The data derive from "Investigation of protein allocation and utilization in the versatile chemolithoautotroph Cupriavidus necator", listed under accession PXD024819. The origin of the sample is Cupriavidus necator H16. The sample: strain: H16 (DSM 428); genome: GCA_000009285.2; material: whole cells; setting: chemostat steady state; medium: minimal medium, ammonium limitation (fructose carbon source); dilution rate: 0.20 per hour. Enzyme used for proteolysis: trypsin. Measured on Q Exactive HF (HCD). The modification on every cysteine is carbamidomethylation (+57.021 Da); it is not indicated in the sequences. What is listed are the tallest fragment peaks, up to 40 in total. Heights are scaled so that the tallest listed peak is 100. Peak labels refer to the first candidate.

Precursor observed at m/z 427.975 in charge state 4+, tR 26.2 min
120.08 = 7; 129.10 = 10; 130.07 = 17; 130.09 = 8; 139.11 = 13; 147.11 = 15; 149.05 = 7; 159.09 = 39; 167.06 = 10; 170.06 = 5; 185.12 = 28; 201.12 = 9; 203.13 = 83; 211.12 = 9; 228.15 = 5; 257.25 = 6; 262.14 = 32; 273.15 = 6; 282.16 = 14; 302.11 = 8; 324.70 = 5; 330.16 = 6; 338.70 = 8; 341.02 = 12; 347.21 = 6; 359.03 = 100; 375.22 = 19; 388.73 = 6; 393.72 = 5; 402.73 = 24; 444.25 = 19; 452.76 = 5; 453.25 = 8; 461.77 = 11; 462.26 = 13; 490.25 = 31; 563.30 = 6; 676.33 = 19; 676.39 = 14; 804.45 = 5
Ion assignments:
  159.09 immonium W
  262.14 y2
  490.25 y4
  402.73 b7^2
  375.22 y3
  676.33 y5
  444.25 b4-H2O
  147.11 y1
  282.16 b5^2
  676.39 b6
  462.26 b4
  129.10 y1-H2O
  211.12 b2-NH3
  302.11 internal WD
  453.25 b8^2
  130.09 y1-NH3
  338.70 b6^2
  330.16 y5-NH3^2
  563.30 b5
  273.15 b5-H2O^2
  228.15 b2
  393.72 b7-H2O^2
  804.45 b7
Sequence: ARPHTLQTQWDIDK
Est. probability: 99%
Runners-up: nothing close
PTMs: none
Chemical formula: C75H117N23O23
Calculated mass: 1707.8693 Da
Backbone bonds with an ion: 11 of 13
Source protein: Asparaginase (ansA, Q0KAG0)
Residues: 242-255
Taxon: Cupriavidus necator
Precursor neutral mass: 1707.871 Da
Specificity: one end was not made by the enzyme
Stretches of unproven order: A1-R2, P3-H4